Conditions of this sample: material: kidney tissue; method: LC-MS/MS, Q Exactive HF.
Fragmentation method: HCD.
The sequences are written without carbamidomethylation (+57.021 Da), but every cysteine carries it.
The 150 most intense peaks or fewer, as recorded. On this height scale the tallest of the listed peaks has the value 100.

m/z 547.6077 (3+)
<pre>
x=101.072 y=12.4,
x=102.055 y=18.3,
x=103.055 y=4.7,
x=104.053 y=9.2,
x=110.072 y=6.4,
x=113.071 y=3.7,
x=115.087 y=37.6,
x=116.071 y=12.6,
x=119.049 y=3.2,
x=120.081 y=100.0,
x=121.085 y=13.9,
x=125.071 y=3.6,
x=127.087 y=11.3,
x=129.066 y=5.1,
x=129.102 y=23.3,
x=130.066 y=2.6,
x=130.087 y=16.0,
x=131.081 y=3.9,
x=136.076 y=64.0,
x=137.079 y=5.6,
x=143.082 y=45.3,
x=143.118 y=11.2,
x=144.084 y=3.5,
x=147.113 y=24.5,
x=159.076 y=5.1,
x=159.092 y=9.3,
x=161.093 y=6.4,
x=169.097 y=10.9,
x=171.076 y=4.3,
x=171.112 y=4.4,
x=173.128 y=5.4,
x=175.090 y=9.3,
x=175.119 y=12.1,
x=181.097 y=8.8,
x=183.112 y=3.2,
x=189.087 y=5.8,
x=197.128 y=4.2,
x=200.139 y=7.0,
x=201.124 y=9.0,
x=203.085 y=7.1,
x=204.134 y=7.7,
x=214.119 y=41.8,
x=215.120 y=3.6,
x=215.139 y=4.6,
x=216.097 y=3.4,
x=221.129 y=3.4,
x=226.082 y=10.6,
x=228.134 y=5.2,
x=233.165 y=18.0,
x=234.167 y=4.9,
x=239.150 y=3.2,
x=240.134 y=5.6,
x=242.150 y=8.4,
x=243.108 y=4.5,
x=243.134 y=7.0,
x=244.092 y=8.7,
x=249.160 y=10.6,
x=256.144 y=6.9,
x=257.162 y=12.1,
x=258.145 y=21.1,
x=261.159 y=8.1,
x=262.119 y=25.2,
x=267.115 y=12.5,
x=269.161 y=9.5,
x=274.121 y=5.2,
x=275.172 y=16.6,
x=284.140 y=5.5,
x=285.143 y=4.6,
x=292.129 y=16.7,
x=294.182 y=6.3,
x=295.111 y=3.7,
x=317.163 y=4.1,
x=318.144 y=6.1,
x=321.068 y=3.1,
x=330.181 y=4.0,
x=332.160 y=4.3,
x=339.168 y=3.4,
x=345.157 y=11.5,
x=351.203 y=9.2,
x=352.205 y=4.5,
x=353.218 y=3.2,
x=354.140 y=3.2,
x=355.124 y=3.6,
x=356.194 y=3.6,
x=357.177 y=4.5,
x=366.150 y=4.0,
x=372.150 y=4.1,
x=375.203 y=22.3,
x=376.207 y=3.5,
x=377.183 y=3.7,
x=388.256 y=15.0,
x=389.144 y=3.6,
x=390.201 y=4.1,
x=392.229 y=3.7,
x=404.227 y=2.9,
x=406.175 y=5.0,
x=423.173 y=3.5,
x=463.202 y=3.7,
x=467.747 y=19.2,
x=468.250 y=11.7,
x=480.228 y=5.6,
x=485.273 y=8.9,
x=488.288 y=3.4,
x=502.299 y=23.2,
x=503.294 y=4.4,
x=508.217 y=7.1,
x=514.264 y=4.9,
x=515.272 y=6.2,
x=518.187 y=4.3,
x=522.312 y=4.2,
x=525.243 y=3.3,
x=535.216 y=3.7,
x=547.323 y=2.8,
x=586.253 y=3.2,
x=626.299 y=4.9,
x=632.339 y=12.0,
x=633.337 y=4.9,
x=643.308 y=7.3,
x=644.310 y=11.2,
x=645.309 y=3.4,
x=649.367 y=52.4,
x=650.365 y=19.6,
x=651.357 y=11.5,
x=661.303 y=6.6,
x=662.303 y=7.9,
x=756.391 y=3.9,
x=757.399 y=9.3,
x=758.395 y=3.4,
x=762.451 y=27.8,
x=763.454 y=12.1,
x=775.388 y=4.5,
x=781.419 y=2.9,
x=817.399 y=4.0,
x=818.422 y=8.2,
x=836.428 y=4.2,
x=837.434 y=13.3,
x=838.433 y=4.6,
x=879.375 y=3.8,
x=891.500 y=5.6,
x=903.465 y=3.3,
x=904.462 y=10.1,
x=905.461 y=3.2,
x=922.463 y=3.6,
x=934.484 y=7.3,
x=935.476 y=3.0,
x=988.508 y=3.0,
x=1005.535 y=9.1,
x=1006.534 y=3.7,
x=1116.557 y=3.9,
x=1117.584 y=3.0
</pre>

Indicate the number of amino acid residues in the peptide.
14 residues in total.

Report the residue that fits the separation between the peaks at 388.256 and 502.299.
The observed gap, 114.043, agrees with the residue mass of asparagine (N), 114.043.

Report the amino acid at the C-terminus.
Lysine [K].

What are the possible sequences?
AAAMYQNELFNLQK
How sure: 0.99

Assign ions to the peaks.
- 101.072: imm. Q
- 102.055: imm. E
- 104.053: imm. M
- 115.087: a2
- 120.081: imm. F
- 121.085: imm. F M+1
- 125.071: b2-18
- 129.102: y1-18
- 130.087: y1-17
- 136.076: imm. Y
- 137.079: imm. Y M+1
- 143.082: b2
- 144.084: b2 M+1
- 147.113: y1
- 175.090: internal-AM-28
- 200.139: internal-NL-28
- 203.085: internal-AM
- 214.119: b3
- 215.120: b3 M+1
- 215.139: internal-EL-28
- 216.097: internal-NE-28
- 226.082: internal-NE-18
- 228.134: internal-NL
- 233.165: internal-LF-28
- 234.167: internal-LF-28 M+1
- 242.150: internal-LQ
- 243.108: internal-QN
- 243.134: internal-EL
- 244.092: internal-NE
- 257.162: y2-18
- 258.145: y2-17
- 261.159: internal-LF
- 262.119: internal-FN
- 267.115: internal-MY-28
- 274.121: internal-AAM
- 275.172: y2
- 292.129: internal-YQ
- 295.111: internal-MY
- 317.163: a4
- 339.168: internal-NEL-18
- 345.157: b4
- 354.140: internal-QNE-18
- 356.194: internal-NLQ
- 357.177: internal-NEL
- 366.150: internal-AMY
- 372.150: internal-QNE
- 375.203: internal-LFN
- 376.207: internal-LFN M+1
- 388.256: y3
- 390.201: internal-ELF
- 406.175: internal-YQN
- 423.173: internal-MYQ
- 480.228: a5
- 485.273: y4-17
- 488.288: internal-LFNL
- 502.299: y4
- 508.217: b5
- 535.216: internal-YQNE
- 632.339: y5-17
- 633.337: y5-17 M+1
- 649.367: y5
- 650.365: y5 M+1
- 762.451: y6
- 763.454: y6 M+1
- 879.375: b8
- 891.500: y7
- 988.508: y8-17
- 1005.535: y8
- 1006.534: y8 M+1

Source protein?
Ras GTPase-activating-like protein IQGAP2 (IQGAP2, Q13576), residues 340 to 353.